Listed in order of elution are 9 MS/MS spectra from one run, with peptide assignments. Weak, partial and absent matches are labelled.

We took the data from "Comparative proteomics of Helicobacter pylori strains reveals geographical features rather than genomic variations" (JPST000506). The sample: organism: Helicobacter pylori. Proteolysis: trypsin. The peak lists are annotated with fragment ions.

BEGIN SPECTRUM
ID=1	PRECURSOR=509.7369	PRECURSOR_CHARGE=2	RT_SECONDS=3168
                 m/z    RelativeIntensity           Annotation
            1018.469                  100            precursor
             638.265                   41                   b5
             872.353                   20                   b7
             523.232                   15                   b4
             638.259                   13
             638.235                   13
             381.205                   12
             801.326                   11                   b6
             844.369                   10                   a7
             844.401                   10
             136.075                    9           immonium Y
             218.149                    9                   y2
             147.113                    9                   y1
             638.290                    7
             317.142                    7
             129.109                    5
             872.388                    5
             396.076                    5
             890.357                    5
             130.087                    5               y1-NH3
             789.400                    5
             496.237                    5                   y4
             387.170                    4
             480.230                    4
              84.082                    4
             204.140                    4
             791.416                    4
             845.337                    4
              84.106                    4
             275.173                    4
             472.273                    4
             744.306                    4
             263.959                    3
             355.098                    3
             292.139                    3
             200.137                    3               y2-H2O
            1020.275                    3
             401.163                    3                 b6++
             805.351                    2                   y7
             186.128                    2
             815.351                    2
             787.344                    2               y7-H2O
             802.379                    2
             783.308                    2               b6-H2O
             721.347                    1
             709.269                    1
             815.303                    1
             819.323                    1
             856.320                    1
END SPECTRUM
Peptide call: (cam)-RHGDDYAK [moderate]; or RH(cam)GDDYAK [very low]
The fragments leave the site open.
Taxon: Helicobacter pylori

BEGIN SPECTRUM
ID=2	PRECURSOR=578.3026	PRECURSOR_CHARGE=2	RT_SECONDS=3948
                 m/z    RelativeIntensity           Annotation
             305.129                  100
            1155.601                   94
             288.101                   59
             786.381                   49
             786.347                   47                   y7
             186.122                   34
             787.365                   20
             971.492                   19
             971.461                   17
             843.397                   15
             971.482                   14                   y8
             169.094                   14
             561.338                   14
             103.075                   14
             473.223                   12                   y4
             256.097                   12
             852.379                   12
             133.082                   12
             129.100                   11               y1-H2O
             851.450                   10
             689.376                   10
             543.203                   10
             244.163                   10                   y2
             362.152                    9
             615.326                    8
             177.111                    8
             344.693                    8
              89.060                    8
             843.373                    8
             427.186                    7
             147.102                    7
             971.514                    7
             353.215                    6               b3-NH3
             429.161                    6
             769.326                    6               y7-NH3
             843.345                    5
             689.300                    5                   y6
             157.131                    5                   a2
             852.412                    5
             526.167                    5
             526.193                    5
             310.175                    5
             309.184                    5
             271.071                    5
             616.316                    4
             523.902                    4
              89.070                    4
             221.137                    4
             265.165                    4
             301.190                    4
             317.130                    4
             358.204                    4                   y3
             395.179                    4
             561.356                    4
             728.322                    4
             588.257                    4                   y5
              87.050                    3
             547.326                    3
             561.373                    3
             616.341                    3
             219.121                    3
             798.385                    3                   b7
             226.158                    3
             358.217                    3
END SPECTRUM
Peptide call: AIK(cam)PTDDNPK [very low]

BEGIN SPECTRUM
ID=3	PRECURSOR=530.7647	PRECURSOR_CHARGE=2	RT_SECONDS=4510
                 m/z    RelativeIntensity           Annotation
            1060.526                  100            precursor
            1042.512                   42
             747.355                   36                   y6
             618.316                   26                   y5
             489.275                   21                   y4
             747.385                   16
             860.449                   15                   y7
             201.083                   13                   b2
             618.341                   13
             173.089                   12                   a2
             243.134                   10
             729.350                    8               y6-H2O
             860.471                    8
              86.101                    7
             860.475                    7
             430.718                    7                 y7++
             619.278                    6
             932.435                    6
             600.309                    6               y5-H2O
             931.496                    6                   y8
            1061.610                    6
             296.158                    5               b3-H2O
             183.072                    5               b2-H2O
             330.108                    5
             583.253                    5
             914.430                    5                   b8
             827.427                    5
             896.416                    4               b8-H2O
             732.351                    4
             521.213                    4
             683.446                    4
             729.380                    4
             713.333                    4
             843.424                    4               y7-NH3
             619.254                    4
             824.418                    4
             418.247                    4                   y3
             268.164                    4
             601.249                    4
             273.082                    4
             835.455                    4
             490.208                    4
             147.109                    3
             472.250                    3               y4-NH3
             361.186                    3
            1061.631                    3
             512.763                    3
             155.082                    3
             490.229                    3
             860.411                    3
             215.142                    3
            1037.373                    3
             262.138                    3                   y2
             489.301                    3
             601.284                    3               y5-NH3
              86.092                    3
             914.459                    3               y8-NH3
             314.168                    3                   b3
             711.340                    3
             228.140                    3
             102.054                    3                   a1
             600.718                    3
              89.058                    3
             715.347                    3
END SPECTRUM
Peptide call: EALEEARN(deam)K [very high]
Modified residues: deamidation on N8
Theoretical neutral mass: 1059.5197 Da
Mass error: -4.5 ppm
Cleavages seen: 8 of 8
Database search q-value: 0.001
Taxon: Helicobacter pylori

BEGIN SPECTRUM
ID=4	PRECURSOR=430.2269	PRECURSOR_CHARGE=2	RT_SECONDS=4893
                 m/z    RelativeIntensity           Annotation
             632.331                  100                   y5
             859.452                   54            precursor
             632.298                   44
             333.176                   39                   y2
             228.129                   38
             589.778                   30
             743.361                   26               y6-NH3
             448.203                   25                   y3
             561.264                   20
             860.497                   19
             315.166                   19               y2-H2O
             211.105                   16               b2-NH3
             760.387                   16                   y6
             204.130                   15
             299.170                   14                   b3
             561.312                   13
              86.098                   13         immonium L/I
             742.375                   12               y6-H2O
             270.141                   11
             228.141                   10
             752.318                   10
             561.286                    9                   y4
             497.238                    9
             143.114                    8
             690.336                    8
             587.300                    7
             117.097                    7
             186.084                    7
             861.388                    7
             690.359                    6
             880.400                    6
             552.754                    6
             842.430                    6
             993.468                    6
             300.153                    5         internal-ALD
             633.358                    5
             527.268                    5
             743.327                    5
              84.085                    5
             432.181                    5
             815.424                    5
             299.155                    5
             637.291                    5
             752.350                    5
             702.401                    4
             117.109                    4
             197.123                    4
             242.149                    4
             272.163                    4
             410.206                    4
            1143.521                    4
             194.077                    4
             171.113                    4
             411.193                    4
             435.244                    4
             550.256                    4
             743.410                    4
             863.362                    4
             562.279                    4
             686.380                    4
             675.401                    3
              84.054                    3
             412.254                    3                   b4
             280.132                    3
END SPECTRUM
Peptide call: VQALDEK(cam) [moderate]; or VQALDE(cam)K [very low]
The fragments leave the site open.

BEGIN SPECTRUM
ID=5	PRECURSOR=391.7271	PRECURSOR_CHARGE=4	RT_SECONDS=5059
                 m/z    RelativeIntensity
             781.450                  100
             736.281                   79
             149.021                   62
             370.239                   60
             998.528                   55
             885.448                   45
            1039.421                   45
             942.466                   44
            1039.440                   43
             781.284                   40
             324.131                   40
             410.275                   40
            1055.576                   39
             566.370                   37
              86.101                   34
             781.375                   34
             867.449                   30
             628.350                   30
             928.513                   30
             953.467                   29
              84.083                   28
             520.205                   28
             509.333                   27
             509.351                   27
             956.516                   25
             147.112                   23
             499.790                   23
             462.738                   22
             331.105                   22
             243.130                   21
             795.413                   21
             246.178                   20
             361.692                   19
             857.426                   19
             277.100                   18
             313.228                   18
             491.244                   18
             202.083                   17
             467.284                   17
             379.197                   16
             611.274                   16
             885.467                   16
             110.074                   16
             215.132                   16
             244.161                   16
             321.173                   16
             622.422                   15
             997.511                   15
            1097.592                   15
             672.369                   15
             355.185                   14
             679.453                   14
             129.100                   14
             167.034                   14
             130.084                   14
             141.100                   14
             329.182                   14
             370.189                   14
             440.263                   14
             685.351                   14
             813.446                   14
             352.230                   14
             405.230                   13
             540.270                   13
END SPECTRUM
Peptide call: unassigned

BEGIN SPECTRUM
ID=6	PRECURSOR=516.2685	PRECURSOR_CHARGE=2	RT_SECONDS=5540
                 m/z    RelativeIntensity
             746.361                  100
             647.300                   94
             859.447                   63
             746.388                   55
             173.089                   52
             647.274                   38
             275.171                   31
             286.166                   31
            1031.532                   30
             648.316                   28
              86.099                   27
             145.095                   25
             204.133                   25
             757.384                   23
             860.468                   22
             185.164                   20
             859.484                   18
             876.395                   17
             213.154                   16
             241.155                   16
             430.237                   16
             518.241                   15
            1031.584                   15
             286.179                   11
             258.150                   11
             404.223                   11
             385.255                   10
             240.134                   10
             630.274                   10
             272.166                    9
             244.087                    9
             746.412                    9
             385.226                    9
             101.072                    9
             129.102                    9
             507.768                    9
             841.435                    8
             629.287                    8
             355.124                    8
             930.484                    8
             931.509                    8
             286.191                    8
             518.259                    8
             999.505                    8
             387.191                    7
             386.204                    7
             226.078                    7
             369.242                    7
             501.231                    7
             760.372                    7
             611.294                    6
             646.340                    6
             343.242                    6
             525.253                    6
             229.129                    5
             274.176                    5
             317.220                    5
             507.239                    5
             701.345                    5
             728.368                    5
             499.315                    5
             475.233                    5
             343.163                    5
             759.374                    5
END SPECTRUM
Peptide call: unknown

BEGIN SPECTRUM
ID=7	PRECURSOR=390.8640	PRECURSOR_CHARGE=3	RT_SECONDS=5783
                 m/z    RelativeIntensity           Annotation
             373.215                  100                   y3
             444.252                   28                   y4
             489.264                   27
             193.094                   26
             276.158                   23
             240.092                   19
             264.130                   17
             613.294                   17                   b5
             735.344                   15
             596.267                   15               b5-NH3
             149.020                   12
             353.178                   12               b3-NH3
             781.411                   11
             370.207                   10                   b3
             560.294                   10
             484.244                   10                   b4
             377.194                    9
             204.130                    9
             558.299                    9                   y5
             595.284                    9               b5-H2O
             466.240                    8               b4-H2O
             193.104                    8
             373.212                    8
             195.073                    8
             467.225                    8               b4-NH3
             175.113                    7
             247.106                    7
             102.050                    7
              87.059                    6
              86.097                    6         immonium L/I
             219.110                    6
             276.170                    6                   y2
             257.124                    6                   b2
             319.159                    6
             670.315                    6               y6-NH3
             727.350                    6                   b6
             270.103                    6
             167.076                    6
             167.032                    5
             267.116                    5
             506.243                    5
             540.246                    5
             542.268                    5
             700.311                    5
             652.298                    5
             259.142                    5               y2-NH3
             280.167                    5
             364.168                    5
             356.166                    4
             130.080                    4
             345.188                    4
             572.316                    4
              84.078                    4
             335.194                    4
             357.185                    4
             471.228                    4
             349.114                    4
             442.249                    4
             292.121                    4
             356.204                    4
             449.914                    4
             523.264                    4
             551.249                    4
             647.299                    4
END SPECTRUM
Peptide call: (cam)-QALNENAPTR [moderate]

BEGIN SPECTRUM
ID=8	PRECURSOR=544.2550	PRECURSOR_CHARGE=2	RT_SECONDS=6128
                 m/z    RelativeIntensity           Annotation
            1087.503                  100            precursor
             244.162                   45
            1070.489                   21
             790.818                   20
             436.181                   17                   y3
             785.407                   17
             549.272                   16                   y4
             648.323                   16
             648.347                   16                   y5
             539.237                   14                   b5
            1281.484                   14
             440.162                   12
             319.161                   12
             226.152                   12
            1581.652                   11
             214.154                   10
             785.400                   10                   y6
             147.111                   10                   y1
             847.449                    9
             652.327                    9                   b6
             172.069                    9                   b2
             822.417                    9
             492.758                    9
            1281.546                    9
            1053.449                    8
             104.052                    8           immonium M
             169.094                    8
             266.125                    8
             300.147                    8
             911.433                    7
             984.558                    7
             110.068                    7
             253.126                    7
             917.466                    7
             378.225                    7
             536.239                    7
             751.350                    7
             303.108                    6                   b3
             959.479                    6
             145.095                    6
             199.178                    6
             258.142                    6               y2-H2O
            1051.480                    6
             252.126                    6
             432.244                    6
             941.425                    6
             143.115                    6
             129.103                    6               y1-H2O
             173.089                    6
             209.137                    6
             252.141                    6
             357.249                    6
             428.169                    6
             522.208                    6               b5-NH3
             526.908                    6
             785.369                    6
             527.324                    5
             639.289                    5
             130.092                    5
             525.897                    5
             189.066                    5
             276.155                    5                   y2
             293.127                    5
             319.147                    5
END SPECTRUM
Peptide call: NGMHVIC(cam)EK [very high]
Modified residues: carbamidomethylation on C7
Theoretical neutral mass: 1086.4950 Da
Mass error: +0.4 ppm
Cleavages seen: 7 of 8
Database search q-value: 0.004

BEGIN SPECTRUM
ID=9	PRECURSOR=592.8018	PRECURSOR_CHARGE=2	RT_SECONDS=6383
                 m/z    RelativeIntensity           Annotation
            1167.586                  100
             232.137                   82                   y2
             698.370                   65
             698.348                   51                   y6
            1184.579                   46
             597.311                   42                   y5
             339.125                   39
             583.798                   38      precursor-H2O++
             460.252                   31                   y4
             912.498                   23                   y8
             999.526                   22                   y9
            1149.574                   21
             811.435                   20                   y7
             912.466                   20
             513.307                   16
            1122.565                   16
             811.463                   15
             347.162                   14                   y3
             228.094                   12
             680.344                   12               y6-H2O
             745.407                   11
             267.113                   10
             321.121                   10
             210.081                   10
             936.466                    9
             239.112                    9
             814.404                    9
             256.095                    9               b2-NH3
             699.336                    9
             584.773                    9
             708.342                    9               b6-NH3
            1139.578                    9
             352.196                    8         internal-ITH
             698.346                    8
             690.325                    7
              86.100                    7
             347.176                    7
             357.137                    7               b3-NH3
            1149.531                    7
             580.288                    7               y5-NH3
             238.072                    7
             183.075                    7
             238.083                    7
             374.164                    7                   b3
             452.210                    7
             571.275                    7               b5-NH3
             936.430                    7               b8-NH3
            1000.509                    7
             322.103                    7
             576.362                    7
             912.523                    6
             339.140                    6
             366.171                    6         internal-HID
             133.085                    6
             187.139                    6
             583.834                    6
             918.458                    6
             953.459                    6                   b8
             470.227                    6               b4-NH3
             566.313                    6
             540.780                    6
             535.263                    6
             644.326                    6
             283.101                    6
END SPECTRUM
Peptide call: (cam)-QSTITHIDGR [moderate]